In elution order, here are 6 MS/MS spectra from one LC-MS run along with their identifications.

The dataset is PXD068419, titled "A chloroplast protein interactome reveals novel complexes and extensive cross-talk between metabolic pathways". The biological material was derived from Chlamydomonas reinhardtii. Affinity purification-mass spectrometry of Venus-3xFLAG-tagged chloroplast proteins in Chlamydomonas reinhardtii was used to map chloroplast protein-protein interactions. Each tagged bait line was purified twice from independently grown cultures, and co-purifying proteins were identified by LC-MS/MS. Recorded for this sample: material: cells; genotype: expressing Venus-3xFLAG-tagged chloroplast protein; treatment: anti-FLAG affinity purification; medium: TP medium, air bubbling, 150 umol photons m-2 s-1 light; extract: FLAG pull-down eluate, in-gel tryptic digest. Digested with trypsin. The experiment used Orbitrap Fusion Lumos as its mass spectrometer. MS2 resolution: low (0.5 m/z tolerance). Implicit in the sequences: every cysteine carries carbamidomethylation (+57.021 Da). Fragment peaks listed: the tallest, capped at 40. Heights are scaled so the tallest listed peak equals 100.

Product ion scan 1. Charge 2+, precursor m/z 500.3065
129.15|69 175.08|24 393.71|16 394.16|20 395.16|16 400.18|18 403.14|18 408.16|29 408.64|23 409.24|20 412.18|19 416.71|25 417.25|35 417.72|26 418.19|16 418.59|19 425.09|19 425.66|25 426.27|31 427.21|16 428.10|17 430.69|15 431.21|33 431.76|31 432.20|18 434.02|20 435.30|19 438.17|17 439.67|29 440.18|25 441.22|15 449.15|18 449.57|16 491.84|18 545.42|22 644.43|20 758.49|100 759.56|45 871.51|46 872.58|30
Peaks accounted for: 175.08 -> y1, 431.21 -> y3, 438.17 -> b4-NH3, 545.42 -> y4, 644.43 -> y5, 758.49 -> y6, 759.56 -> y6 isotope, 871.51 -> y7, 872.58 -> y7 isotope
Rank 1: KINVNQKR, high
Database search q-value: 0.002

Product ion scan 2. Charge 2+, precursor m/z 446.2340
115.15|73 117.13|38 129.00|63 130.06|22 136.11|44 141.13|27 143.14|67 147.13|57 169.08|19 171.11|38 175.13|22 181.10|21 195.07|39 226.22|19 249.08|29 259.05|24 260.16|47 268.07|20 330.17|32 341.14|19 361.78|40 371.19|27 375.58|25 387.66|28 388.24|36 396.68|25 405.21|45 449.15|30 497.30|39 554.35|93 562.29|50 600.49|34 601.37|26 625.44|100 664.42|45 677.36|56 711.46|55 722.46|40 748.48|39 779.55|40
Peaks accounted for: 129.00 -> y1-H2O, 147.13 -> y1, 259.05 -> y4++, 260.16 -> y2, 371.19 -> y3-NH3, 388.24 -> y3, 396.68 -> y6++, 664.42 -> y5
Rank 1: VQM[+15.9949]EQLK, high
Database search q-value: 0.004

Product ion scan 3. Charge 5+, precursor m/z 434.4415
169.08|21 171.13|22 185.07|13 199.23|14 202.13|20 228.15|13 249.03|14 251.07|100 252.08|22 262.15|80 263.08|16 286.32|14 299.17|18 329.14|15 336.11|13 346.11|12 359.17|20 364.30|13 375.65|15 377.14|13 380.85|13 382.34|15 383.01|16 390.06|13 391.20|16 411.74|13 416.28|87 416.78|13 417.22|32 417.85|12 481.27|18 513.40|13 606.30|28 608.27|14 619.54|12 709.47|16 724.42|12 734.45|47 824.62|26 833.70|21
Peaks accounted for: 171.13 -> a2, 199.23 -> b2, 262.15 -> y2, 359.17 -> y3-H2O, 377.14 -> y3, 606.30 -> y5, 734.45 -> y6
Rank 1: VVDGLARPVDGKGAVQTKDSR, high
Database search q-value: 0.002

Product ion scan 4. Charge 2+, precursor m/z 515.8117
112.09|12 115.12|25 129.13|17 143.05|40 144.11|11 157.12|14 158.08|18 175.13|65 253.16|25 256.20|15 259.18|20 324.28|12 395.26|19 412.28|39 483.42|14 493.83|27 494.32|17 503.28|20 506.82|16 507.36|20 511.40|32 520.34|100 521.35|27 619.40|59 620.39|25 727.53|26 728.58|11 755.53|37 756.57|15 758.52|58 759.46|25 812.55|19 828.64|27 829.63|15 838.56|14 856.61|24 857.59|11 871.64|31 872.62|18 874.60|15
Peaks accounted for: 115.12 -> a2, 143.05 -> b2, 157.12 -> y1-H2O, 158.08 -> y1-NH3, 175.13 -> y1, 256.20 -> b3, 259.18 -> y2-NH3, 395.26 -> b4-NH3, 412.28 -> b4, 483.42 -> a5, 494.32 -> b5-NH3, 503.28 -> y4-NH3, 506.82 -> precursor-H2O++, 511.40 -> b5, 520.34 -> y4, 521.35 -> y4 isotope, 619.40 -> y5, 620.39 -> y5 isotope, 727.53 -> a7, 755.53 -> b7, 756.57 -> b7 isotope, 758.52 -> y6-NH3, 759.46 -> y6-NH3 isotope, 838.56 -> b8-H2O, 856.61 -> b8, 857.59 -> b8 isotope
Rank 1: AAIRVPFTR, high
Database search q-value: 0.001

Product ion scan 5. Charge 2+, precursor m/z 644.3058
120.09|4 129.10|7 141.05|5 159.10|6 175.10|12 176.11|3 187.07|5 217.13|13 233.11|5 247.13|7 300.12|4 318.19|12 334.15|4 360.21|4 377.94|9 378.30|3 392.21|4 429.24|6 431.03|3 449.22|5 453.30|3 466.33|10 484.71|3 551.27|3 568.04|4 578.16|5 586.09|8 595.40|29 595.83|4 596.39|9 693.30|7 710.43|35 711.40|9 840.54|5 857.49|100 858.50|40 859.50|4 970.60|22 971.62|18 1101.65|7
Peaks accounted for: 120.09 -> F immonium, 159.10 -> a2, 175.10 -> y1, 187.07 -> b2, 300.12 -> b3-H2O, 318.19 -> b3, 429.24 -> y6++, 449.22 -> y3-NH3, 466.33 -> y3, 551.27 -> y8++, 595.40 -> y4, 710.43 -> y5, 711.40 -> y5 isotope, 840.54 -> y6-NH3, 857.49 -> y6, 858.50 -> y6 isotope, 970.60 -> y7, 1101.65 -> y8
Rank 1: ADMIFDEYKR, high
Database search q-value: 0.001

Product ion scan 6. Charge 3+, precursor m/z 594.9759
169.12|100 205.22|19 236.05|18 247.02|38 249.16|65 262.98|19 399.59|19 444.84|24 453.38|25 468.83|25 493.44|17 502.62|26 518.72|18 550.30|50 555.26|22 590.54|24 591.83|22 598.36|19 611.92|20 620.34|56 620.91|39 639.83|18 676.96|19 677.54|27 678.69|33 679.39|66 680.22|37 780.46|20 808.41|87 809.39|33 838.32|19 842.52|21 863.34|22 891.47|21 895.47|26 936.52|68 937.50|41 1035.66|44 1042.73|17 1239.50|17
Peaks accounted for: 169.12 -> b2, 468.83 -> y8++, 493.44 -> y4, 518.72 -> y9++, 550.30 -> y5, 591.83 -> y10++, 620.34 -> y11++, 676.96 -> y12++, 679.39 -> y6, 680.22 -> y6 isotope, 808.41 -> y7, 809.39 -> y7 isotope, 936.52 -> y8, 937.50 -> y8 isotope, 1035.66 -> y9
Rank 1: APVYIGFVKEEGFGNR, high
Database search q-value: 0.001